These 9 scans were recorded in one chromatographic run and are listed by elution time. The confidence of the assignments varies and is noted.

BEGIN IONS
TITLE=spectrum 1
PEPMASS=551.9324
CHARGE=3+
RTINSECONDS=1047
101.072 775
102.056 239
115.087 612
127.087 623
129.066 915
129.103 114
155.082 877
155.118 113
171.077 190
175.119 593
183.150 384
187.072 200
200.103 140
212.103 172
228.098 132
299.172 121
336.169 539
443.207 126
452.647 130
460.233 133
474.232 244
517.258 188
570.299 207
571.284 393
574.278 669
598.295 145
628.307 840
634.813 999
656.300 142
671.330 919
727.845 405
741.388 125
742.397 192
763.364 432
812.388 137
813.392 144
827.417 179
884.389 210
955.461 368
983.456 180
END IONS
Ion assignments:
y1 175.119
y4 460.233
y5 517.258
y6 574.278
y7 671.330
y7²⁺ 336.169
y9 827.417
y13²⁺ 634.813
y15²⁺ 727.845
y16²⁺ 763.364
b2 129.066
b3 200.103
b10 884.389
b11 983.456
y4-NH3 443.207
a2 101.072
a11 955.461
int(PG-CO) 127.087
int(PG) 155.082
int(P[Oxidation]G) 171.077
int(GE) 187.072
int(PGG) 212.103
int(P[Oxidation]GRDGV) 598.295
imm(E) 102.056
Top hit: GAAGEP[Oxidation]GRDGVPGGPGMR
Probability: 70%
Precursor neutral mass: 1652.775 Da

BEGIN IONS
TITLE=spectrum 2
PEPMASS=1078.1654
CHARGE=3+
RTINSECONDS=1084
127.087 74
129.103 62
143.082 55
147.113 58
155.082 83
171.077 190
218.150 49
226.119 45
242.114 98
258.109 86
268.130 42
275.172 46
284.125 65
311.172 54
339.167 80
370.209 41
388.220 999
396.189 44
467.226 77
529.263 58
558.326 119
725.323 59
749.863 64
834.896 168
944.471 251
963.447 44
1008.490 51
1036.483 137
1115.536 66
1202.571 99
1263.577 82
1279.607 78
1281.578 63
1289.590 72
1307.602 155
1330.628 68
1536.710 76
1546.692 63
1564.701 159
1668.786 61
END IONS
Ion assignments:
y1 147.113
y2 218.150
y3 275.172
y4 388.220
y6 558.326
y10 944.471
y12 1115.536
y13 1202.571
y15 1330.628
y17²⁺ 749.863
y19 1668.786
y19²⁺ 834.896
y22²⁺ 963.447
b2 155.082
b3 284.125
b11 1036.483
b14 1307.602
b17 1564.701
y1-H2O 129.103
y4-H2O 370.209
b14-H2O 1289.590
b17-H2O 1546.692
a2 127.087
a11 1008.490
a14 1279.607
a17 1536.710
int(P[Oxidation]G-CO) 143.082
int(P[Oxidation]G) 171.077
int(GPA) 226.119
int(P[Oxidation]GA) 242.114
int(EGA) 258.109
int(P[Oxidation]GP) 268.130
int(P[Oxidation]GPA) 339.167
int(P[Oxidation]GPAG) 396.189
int(P[Oxidation]GPAGA) 467.226
Top hit: GPEGAQGPRGEP[Oxidation]GTP[Oxidation]GSP[Oxidation]GPAGASGNP[Oxidation]GTDGIP[Oxidation]GAK
Probability: 35%
Precursor neutral mass: 3231.474 Da

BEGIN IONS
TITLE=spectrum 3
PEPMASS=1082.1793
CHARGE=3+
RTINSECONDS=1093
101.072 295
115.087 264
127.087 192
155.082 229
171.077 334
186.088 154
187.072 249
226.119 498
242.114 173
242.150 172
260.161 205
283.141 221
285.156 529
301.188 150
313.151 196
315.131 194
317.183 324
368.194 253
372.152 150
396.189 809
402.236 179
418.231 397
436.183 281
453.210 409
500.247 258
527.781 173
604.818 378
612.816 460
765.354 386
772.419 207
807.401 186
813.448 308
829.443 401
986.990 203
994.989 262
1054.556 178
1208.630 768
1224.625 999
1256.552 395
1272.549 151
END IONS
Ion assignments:
y2 260.161
y3 317.183
y4 418.231
y8 772.419
y9 829.443
y11 1054.556
y11²⁺ 527.781
y13 1224.625
y13²⁺ 612.816
y22²⁺ 994.989
b2 187.072
b3 315.131
b4 372.152
b14 1256.552
y2-H2O 242.150
int(GAP[Oxidation]) 242.114
int(GPQ) 283.141
int(AGAP[Oxidation]) 313.151
int(P[Oxidation]GPQ) 396.189
int(P[Oxidation]GPQG) 453.210
imm(Q) 101.072
Top hit: GEQGEAGQKGDAGAP[Oxidation]GPQGPSGAP[Oxidation]GPQGPTGVTGP[Oxidation]K
Probability: 25%
Precursor neutral mass: 3243.516 Da

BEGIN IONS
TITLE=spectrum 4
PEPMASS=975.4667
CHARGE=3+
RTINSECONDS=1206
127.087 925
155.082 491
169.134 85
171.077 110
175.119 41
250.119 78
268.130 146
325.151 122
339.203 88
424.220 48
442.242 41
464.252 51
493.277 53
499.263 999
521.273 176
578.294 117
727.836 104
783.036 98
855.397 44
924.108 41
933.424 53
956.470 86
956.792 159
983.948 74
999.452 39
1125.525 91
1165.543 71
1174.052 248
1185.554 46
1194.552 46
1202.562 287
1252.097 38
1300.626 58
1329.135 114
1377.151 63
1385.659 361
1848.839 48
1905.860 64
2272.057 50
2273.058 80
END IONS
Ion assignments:
y1 175.119
y4 442.242
y5 499.263
y9 855.397
y11 999.452
y15²⁺ 727.836
y20²⁺ 933.424
y21²⁺ 983.948
y24²⁺ 1125.525
y25²⁺ 1174.052
y26²⁺ 1202.562
y27²⁺ 1252.097
y28²⁺ 1300.626
y29²⁺ 1329.135
y30²⁺ 1385.659
y30³⁺ 924.108
b2 155.082
b3 268.130
b4 325.151
b6 521.273
b7 578.294
y25-NH3²⁺ 1165.543
y30-NH3²⁺ 1377.151
b3-H2O 250.119
a2 127.087
a6 493.277
int(P[Oxidation]G) 171.077
int(P[Oxidation]GPVG) 424.220
int(PP[Oxidation]GPV) 464.252
Top hit: GPP[Oxidation]GPVGPP[Oxidation]GLTGPAGEP[Oxidation]GREGSP[Oxidation]GADGPP[Oxidation]GR
Probability: 35%
Precursor neutral mass: 2923.378 Da

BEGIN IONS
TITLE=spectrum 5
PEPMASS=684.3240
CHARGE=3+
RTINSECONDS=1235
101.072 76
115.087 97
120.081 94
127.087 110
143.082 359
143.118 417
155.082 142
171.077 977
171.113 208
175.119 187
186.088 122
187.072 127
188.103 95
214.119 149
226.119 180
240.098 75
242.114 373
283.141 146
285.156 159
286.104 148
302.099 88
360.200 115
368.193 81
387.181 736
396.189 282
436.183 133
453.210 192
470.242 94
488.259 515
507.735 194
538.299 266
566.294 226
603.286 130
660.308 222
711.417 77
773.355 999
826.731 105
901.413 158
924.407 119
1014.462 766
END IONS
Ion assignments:
y1 175.119
y3 360.200
y4 488.259
y5 603.286
y6 660.308
y7 773.355
y7²⁺ 387.181
y9 901.413
y10 1014.462
y10²⁺ 507.735
b2 171.113
b10 924.407
a2 143.118
int(GP-CO) 127.087
int(P[Oxidation]G-CO) 143.082
int(GP) 155.082
int(P[Oxidation]G) 171.077
int(QG) 186.088
int(GE) 187.072
int(PQ) 226.119
int(P[Oxidation]GA) 242.114
int(GPQ) 283.141
int(P[Oxidation]GD) 286.104
int(DGE) 302.099
int(P[Oxidation]GPQ) 396.189
int(P[Oxidation]GPQG) 453.210
int(P[Oxidation]GPQGL) 566.294
imm(Q) 101.072
Top hit: GLDGEP[Oxidation]GPQGLP[Oxidation]GAP[Oxidation]GDQGQR
Probability: 60%
Precursor neutral mass: 2049.950 Da

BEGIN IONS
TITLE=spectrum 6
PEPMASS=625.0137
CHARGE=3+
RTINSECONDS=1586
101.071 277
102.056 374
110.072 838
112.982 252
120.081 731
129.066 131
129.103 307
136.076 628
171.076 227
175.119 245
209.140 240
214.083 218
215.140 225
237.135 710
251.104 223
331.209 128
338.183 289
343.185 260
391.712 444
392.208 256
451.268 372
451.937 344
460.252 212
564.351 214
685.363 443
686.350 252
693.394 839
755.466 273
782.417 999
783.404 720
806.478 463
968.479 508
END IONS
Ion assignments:
y1 175.119
y3 331.209
y4 460.252
y6 685.363
y6²⁺ 343.185
y7 782.417
y7²⁺ 391.712
y9 968.479
b2 237.135
b3 338.183
b4 451.268
b5 564.351
b6 693.394
b7 806.478
a2 209.140
int(TI) 215.140
imm(Q) 101.071
imm(E) 102.056
imm(H) 110.072
Top hit: HVTIIELVGQ[Deamidated]PPQEVGR
Probability: 90%
Bonds covered: 12 of 16
Precursor neutral mass: 1872.019 Da

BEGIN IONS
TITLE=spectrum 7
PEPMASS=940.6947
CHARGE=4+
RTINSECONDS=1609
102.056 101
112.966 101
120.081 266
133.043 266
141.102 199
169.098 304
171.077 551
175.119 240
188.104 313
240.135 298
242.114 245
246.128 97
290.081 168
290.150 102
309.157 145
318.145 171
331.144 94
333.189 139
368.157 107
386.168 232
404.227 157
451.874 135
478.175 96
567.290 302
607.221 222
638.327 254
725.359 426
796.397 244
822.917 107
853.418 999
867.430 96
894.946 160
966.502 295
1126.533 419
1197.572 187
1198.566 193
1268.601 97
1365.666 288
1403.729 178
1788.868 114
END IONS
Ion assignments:
y1 175.119
y3 333.189
y4 404.227
y5 567.290
y6 638.327
y7 725.359
y8 796.397
y9 853.418
y10 966.502
y11 1126.533
y12 1197.572
y13 1268.601
b5 386.168
b20²⁺ 894.946
b5-H2O 368.157
int(PA-CO) 141.102
int(PA) 169.098
int(P[Oxidation]G) 171.077
int(PAA) 240.135
int(P[Oxidation]GA) 242.114
int(C[Carbamidomethyl]E) 290.081
int(P[Oxidation]GF) 318.145
int(C[Carbamidomethyl]LG) 331.144
int(P[Oxidation]GFC[Carbamidomethyl]) 478.175
int(P[Oxidation]GFC[Carbamidomethyl]E) 607.221
imm(E) 102.056
imm(F) 120.081
imm(C(cam)) 133.043
y12+i 1198.566
Top hit: GSP[Oxidation]GAP[Oxidation]GEAGRP[Oxidation]GLP[Oxidation]GPVGLP[Oxidation]GFC[Carbamidomethyl]EPAAC[Carbamidomethyl]LGASAYASAR
Probability: 30%
Precursor neutral mass: 3758.750 Da

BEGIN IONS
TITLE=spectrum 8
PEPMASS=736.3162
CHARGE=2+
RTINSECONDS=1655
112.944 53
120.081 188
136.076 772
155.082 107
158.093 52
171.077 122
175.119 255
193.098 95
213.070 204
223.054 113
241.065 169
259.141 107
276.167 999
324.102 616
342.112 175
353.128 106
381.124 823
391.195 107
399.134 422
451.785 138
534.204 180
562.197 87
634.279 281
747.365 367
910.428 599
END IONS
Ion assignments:
y1 175.119
y2 276.167
y3 391.195
y5 634.279
y6 747.365
y7 910.428
b2 241.065
b3 342.112
b4 399.134
b5 562.197
y1-NH3 158.093
y2-NH3 259.141
b2-H2O 223.054
b3-H2O 324.102
b4-H2O 381.124
a2 213.070
a5 534.204
imm(Y) 136.076
Top hit: C[Pyro-carbamidomethyl]PTGYYLNEDTR
Probability: 75%
Precursor neutral mass: 1470.618 Da

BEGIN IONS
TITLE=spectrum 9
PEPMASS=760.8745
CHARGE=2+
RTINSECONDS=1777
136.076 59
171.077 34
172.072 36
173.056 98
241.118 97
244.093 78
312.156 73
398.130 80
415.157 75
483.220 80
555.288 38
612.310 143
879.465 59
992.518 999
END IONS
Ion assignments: -
Top hit: no peptide assigned
Precursor neutral mass: 1519.734 Da

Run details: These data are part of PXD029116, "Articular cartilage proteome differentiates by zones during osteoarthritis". The specimen is from Homo sapiens. Experimental condition: material: articular cartilage; extract: deep zone. The digesting enzyme was trypsin. Note that the instrument was Q Exactive.